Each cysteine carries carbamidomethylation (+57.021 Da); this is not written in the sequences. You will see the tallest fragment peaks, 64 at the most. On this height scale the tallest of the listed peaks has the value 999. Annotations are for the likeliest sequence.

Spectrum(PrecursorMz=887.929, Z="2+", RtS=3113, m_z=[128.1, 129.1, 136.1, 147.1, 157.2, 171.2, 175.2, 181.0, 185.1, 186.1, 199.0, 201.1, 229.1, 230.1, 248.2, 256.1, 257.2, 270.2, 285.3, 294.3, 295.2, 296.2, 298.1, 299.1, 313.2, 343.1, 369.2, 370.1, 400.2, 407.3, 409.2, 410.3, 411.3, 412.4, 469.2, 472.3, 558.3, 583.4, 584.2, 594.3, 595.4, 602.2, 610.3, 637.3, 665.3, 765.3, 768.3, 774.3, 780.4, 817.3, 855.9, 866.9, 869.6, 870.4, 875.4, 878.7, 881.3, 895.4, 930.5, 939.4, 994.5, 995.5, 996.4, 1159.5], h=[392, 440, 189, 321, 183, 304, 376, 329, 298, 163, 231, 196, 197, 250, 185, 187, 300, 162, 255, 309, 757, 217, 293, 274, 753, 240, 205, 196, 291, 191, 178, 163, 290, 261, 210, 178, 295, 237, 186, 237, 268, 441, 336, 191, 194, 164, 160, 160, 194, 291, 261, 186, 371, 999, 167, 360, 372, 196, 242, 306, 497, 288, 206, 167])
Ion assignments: 129.1 -> y1-H2O+ | 147.1 -> y1+ | 171.2 -> a2+ | 181.0 -> b2-H2O+ | 199.0 -> b2+ | 285.3 -> a3+ | 294.3 -> y2+ | 295.2 -> b3-H2O+ | 313.2 -> b3+ | 407.3 -> y3+ | 665.3 -> b7-NH3+ or y5+ | 780.4 -> y6+ | 878.7 -> parent-H2O++ | 881.3 -> y7+ | 994.5 -> y8+
Likeliest peptide: PTNPTGNVITDEELM[+15.9949]K
Assignment confidence: 0.99
Competing matches: none found
Modifications: oxidation on M15
Molecular formula: C74H123N19O29S
Share of listed intensity explained: 31%
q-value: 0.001
Observed mass: 1773.843 Da
Stretches of unproven order: P1-T2, P4-V8, D11-E13

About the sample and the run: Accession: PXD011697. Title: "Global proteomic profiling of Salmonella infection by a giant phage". Species of origin: Salmonella phage SPN3US. Conditions of this sample: material: cells; medium: M9CA medium with glucose. For digestion, trypsin was used. The measurements were made on Orbitrap Fusion Lumos. Fragment masses are of low resolution, good to about 0.5 m/z.